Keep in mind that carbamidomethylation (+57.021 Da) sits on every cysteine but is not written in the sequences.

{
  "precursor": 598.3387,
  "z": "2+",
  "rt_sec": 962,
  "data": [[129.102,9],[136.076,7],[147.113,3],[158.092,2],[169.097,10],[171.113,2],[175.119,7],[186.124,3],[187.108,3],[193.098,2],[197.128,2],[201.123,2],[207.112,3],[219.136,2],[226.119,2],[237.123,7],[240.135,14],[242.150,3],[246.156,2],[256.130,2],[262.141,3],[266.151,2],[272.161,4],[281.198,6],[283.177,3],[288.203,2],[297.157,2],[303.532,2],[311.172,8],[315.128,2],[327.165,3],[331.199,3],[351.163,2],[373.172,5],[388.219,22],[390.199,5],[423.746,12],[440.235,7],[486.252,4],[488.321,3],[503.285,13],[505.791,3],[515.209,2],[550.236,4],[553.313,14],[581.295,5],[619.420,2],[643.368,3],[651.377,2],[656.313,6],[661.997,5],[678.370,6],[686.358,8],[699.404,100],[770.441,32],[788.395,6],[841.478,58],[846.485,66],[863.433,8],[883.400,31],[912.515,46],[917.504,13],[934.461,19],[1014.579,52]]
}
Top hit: VSPAAAPVLQDK
Confidence: near certain, 99%
Modified residues: none
Formula: C53H90N14O17
Precursor mass error: +1.7 ppm
Matched intensity: 49%
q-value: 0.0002
Organism: Chlamydomonas reinhardtii
Neutral mass: 1194.663 Da
Order not shown by the fragments: V1-S2, P7-V8
Identified fragments: 129.102 [y1-H2O], 147.113 [y1], 169.097 [b2-H2O], 187.108 [b2], 197.128 [internal PV], 240.135 [internal PAA], 242.150 [internal LQ], 256.130 [internal SPA], 262.141 [y2], 266.151 [b3-H2O], 311.172 [internal PAAA], 327.165 [internal SPAA], 373.172 [y3-NH3], 390.199 [y3], 486.252 [y4-NH3], 503.285 [y4], 699.404 [y6], 770.441 [y7], 841.478 [y8], 912.515 [y9], 917.504 [b10-NH3]

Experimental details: The sample under study is from Chlamydomonas reinhardtii. Recorded for this sample: material: cells, membrane-enriched pellet; treatment: UV-B; time: 16 h; medium: High Salt Medium. Digestion enzyme: trypsin. MS/MS acquired on Q Exactive HF.